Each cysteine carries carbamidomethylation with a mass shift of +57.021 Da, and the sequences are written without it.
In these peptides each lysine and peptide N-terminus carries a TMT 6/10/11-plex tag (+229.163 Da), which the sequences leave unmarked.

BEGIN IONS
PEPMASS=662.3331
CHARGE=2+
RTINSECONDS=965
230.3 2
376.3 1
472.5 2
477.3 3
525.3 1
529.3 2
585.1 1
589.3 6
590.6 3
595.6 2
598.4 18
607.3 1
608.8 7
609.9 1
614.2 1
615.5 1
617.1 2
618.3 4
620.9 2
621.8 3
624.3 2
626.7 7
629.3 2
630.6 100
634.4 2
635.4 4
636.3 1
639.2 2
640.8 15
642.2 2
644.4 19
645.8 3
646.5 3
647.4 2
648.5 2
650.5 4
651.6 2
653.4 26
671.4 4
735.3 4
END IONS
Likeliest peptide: AAM[Oxidation]TDAM[Oxidation]VPR (low)
Precursor neutral mass: 1322.652 Da
Peak annotations:
589.3 y5+
653.4 prec-H2O++
735.3 b5+

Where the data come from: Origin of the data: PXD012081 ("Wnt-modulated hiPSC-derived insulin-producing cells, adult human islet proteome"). The sample analysed here came from Homo sapiens. The sample: run type: fraction series; material: hiPSC-derived pancreatic endocrine cells and adult pancreatic islets (mixed in TMT pool); extract: basic pH reversed-phase peptide fraction. enzyme=trypsin. The measurements used Orbitrap Fusion as the mass spectrometer and CID for fragmentation. The fragment scans are low resolution (about ±0.5 m/z).